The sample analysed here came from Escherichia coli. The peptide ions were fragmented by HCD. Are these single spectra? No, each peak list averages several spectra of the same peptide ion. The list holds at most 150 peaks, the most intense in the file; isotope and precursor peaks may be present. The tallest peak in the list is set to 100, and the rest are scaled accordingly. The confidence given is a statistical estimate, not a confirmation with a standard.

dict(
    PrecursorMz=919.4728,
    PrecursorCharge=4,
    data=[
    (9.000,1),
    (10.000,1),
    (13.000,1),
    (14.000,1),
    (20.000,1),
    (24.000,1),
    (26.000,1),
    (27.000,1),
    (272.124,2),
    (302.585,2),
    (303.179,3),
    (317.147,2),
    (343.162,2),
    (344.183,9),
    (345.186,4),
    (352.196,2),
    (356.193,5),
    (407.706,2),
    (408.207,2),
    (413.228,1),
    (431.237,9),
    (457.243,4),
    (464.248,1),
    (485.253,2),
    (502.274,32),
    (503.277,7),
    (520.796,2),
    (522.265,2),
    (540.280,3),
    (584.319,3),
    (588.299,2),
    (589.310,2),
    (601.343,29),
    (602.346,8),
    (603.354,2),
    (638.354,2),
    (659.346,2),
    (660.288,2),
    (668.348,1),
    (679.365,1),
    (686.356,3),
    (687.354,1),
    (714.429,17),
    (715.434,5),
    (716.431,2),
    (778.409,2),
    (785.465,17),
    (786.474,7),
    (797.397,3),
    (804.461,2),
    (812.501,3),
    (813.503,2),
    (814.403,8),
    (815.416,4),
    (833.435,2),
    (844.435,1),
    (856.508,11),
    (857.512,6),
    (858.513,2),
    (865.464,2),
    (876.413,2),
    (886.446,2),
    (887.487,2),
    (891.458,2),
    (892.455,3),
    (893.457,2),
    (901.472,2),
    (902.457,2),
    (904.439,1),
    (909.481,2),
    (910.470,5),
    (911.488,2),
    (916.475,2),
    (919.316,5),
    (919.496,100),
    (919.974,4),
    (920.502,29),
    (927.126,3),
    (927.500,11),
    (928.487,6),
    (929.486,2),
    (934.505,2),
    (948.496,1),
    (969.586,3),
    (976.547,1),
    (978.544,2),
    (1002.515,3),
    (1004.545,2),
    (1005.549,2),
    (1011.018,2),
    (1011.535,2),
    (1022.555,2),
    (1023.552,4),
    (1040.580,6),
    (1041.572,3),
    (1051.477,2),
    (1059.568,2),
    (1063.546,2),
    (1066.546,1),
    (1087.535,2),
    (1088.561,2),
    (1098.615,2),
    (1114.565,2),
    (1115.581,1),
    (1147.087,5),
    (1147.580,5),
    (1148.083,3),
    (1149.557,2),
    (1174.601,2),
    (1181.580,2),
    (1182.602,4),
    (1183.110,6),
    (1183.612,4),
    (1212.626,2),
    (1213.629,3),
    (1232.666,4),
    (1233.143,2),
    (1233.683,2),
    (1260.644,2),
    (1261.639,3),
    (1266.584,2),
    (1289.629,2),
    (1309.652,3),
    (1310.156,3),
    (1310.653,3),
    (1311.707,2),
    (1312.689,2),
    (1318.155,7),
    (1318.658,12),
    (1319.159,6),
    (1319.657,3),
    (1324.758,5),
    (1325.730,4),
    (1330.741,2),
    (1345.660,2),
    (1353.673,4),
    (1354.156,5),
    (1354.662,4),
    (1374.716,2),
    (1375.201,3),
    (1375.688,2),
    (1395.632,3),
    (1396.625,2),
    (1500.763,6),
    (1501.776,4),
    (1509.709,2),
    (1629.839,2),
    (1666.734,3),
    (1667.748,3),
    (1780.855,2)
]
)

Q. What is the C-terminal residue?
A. R = arginine.

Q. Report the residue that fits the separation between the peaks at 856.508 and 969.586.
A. That is a gap of 113.078, so it matches leucine or isoleucine (L/I) (residue mass 113.084).

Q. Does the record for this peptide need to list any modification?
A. Yes, it carries deamidation on N10.

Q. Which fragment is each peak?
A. y2 +QR 303.179, y3 +Q 431.237, y4 +A 502.274, y5 +V 601.343, y6 +L 714.429, y7 +A 785.465, y8 +A 856.508, y9 +L 969.586, y10 +E 1098.615, y14 1500.763, y21(2+) 1147.087, y22(2+) +A 1182.602, y24(2+) +GV 1260.644, y25(2+) +N(+0.98) 1318.155, y26(2+) +I 1374.716, b3 +NQL 356.193, b4 +T 457.243, b6 +TQ 686.356, b7 +Q 814.403, b8 +L 927.500, b9 +I 1040.580, b11 +N(+0.98)G 1212.626, b12 +V 1311.707, b25(2+) 1353.673, y3-18 413.228, y4-17 485.253, y5-17 584.319, y17-17(2+) 928.487, y25-17(2+) 1309.652, b5-18 540.280, b6-18 668.348, b7-17 797.397, b8-18 909.481, b8-17 910.470, b9-18 1022.555, b9-17 1023.552, N(+0.98)GV internal 272.124, N(+0.98)GVA internal 343.162, y4 isotope 503.277, y5 isotope 602.346, y5 2nd isotope 603.354, b6 isotope 687.354, y6 isotope 715.434, y6 2nd isotope 716.431, y7 isotope 786.474, b7 isotope 815.416, y8 isotope 857.512, y8 2nd isotope 858.513, b8-17 isotope 911.488, b9 isotope 1041.572, y21(2+) isotope 1147.580, y21(2+) 2nd isotope 1148.083, y22(2+) isotope 1183.110, y22(2+) 2nd isotope 1183.612, b11 isotope 1213.629, y25-17(2+) isotope 1310.156, y25-17(2+) 2nd isotope 1310.653, b12 isotope 1312.689, y25(2+) isotope 1318.658, y25(2+) 2nd isotope 1319.159, y25(2+) 3rd isotope 1319.657, b25(2+) isotope 1354.156, b25(2+) 2nd isotope 1354.662, y26(2+) isotope 1375.201, y26(2+) 2nd isotope 1375.688, y14 isotope 1501.776

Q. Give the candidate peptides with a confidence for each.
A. NQLTTQQLIN(+0.98)GVAGTDFMLKGETDELAALVAQQR [confident]

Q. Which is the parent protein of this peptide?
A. Periplasmic chaperone PpiD (ppiD, P0ADY1), residues 158 to 191.

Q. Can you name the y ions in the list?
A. y2, y3, y4, y5, y6, y7, y8, y9, y10, y14, y21, y22, y24, y25 and y26.

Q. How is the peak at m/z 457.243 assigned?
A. That's b4 at m/z 457.243, in other words the first 4 residues (NQLT), charge 1+.

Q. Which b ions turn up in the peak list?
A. b3, b4, b6, b7, b8, b9, b11, b12 and b25.